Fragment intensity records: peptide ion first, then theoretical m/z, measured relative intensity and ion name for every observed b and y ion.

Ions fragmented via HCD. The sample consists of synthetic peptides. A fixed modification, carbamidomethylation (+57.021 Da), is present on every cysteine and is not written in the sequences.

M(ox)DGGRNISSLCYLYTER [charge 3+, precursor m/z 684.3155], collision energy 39
(568.273; 100) [y4+] / (175.119; 82) [y1+] / (681.357; 74) [y5+] / (844.420; 65) [y6+] / (1004.451; 60) [y7+] / (405.209; 28) [y3+] /
(934.405; 25) [b9+] / (647.257; 16) [b6+] / (1047.489; 15) [b10+] / (1204.567; 13) [y9+] / (1117.535; 13) [y8+] / (760.341; 12) [b7+] /
(847.373; 12) [b8+] / (263.070; 11) [b2+] / (304.162; 11) [y2+] / (894.939; 8) [y15++] / (424.190; 8) [b8++] / (380.674; 7) [b7++] /
(324.132; 6) [b6++] / (1291.599; 5) [y10+] / (524.248; 4) [b10++] / (1207.519; 3) [b11+] / (341.182; 3) [y5++] / (742.337; 2) [b13++]

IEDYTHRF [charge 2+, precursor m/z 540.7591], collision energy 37
(166.086; 100) [y1+] / (838.384; 46) [y6+] / (723.357; 32) [y5+] / (967.427; 25) [y7+] / (560.294; 20) [y4+] / (459.246; 15) [y3+] /
(243.134; 10) [b2+]

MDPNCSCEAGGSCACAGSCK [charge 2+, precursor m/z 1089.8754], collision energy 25
(966.842; 100) [y18++] / (1114.407; 19) [y11+] / (1185.445; 12) [y12+] / (1561.550; 9) [y15+] / (1065.343; 7) [b9+] / (1314.487; 7) [y13+] /
(913.332; 6) [y8+] / (1474.518; 6) [y14+] / (451.197; 6) [y4+] / (682.265; 6) [y6+] / (1057.386; 5) [y10+] / (522.234; 5) [y5+] /
(994.306; 5) [b8+] / (1024.355; 5) [y19++] / (618.201; 4) [b5+] / (1721.580; 4) [y16+] / (307.143; 4) [y2+] / (1000.365; 3) [y9+] /
(753.302; 3) [y7+] / (705.233; 3) [b6+] / (1122.365; 2) [b10+] / (861.294; 2) [y16++] / (1728.554; 2) [b16+] / (147.113; 1) [y1+] /
(1835.623; 1) [y17+] / (458.170; 1) [b4+] / (394.175; 1) [y3+] / (1657.517; 1) [b15+]

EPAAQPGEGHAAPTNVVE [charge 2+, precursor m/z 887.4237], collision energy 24
(1277.612; 100) [y13+] / (764.363; 84) [b16++] / (658.341; 65) [y6+] / (497.235; 60) [b5+] / (813.897; 57) [b17++] / (247.129; 37) [y2+] /
(1116.507; 32) [b12+] / (714.829; 24) [b15++] / (369.177; 12) [b4+] / (729.378; 10) [y7+] / (994.495; 9) [y10+] / (1045.470; 6) [b11+] /
(639.310; 6) [y13++] / (148.060; 6) [y1+] / (651.310; 5) [b7+] / (346.197; 5) [y3+] / (822.902; 5) [y17++] / (1405.671; 5) [y14+] /
(703.339; 5) [y14++] / (800.415; 5) [y8+] / (298.140; 5) [b3+] / (1180.559; 5) [y12+] / (780.352; 4) [b8+] / (469.241; 4) [y9++] /
(1476.708; 3) [y15+] / (460.240; 3) [y4+] / (1527.719; 3) [b16+] / (974.433; 3) [b10+] / (227.103; 3) [b2+] / (738.857; 2) [y15++] /
(657.807; 2) [b14++] / (1123.538; 2) [y11+] / (1547.745; 2) [y16+] / (1428.650; 2) [b15+] / (594.288; 2) [b6+] / (937.474; 2) [y9+] /
(1314.607; 2) [b14+] / (558.757; 1) [b12++] / (837.374; 1) [b9+] / (561.288; 1) [y5+] / (607.283; 1) [b13++] / (523.239; 1) [b11++]

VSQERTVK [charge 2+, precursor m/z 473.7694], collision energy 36
(847.463; 100) [y7+] / (424.235; 37) [y7++] / (760.431; 37) [y6+] / (632.373; 27) [y5+] / (147.113; 26) [y1+] / (701.358; 25) [b6+] /
(187.108; 14) [b2+] / (503.330; 13) [y4+] / (800.426; 6) [b7+] / (380.719; 6) [y6++] / (600.310; 5) [b5+] / (246.181; 4) [y2+] /
(347.229; 3) [y3+]

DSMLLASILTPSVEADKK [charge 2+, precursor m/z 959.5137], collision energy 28
(1087.599; 100) [y10+] / (974.515; 81) [y9+] / (1358.753; 80) [y13+] / (873.468; 68) [y8+] / (1287.715; 67) [y12+] / (447.191; 43) [b4+] /
(1200.683; 42) [y11+] / (334.107; 37) [b3+] / (560.275; 26) [b5+] / (631.312; 25) [b6+] / (718.344; 17) [b7+] / (147.113; 14) [y1+] /
(461.272; 12) [y4+]

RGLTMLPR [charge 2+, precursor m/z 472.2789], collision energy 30
(672.386; 100) [b6+] / (787.449; 91) [y7+] / (559.302; 50) [b5+] / (175.119; 50) [y1+] / (272.172; 24) [y2+] / (617.344; 23) [y5+] /
(769.439; 22) [b7+] / (730.428; 15) [y6+] / (428.262; 13) [b4+] / (516.296; 11) [y4+] / (385.256; 4) [y3+]

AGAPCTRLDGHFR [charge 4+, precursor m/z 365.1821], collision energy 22
(420.208; 100) [y10+++] / (629.809; 32) [y10++] / (581.283; 16) [y9++] / (129.066; 9) [b2+] / (443.888; 6) [y11+++] / (501.267; 5) [y8++] /
(258.638; 2) [y4++] / (200.103; 2) [b3+] / (516.268; 2) [y4+] / (631.295; 2) [y5+] / (387.858; 2) [y9+++] / (322.187; 1) [y2+] /
(175.119; 1) [y1+] / (462.895; 1) [y12+++] / (744.379; 1) [y6+] / (450.744; 1) [y7++] / (230.127; 1) [y3++] / (334.514; 1) [y8+++]

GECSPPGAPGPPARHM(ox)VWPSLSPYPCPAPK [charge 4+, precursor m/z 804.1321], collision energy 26
(927.465; 100) [y26+++] / (669.339; 68) [y6+] / (929.455; 62) [y8+] / (465.231; 33) [y8++] / (347.102; 25) [b3+] / (187.071; 21) [b2+] /
(1016.487; 17) [y9+] / (244.166; 17) [y2+] / (1313.656; 15) [y12+] / (508.747; 15) [y9++] / (1143.033; 13) [b22++] / (434.134; 12) [b4+] /
(1099.517; 11) [b21++] / (412.255; 11) [y4+] / (335.173; 11) [y6++] / (832.402; 9) [y7+] / (956.476; 9) [y27+++] / (950.933; 8) [b18++] /
(657.332; 7) [y12++] / (1229.612; 5) [y22++] / (857.893; 5) [b17++] / (531.187; 5) [b5+] / (572.286; 3) [y5+]